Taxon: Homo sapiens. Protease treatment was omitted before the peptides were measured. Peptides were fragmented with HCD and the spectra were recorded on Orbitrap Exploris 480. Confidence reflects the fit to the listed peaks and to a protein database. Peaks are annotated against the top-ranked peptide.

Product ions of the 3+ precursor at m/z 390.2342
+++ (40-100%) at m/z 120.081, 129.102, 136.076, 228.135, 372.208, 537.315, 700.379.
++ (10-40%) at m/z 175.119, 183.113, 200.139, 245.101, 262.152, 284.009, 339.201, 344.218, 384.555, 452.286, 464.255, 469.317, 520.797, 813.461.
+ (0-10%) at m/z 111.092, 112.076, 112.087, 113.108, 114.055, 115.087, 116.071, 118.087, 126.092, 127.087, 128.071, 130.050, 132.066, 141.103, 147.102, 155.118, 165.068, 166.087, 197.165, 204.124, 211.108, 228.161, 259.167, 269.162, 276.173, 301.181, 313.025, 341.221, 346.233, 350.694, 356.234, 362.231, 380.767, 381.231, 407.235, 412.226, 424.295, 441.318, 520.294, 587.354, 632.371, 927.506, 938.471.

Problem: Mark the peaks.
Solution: y(1)+ +R at 175.119, y(2)+ +S at 262.152, y(4)+ +FK at 537.315, y(4)++ at 269.162, y(5)+ +Y at 700.379, y(5)++ at 350.694, y(6)+ +I at 813.461, y(6)++ at 407.235, y(7)+ +N at 927.506, y(7)++ at 464.255, y(8)++ +L at 520.797, b(3)+ +KLN at 356.234, b(4)+ +I at 469.317, b(5)+ +Y at 632.371, y(4)-NH3+ at 520.294, b(3)-NH3+ at 339.201, b(4)-NH3+ at 452.286, a(4)+ at 441.318, p-NH3+++ at 384.555, internal LN-CO at 200.139, internal LN at 228.135, internal FK at 276.173, internal LNI at 341.221, R-NH3 immonium at 112.087, F immonium at 120.081, Y immonium at 136.076

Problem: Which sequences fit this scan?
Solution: KLNIYFKSR
Conf.: firm, 99%
Competing matches: none

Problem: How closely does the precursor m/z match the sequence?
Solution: Against the calculated m/z of 390.2328, the error is +3.7 ppm.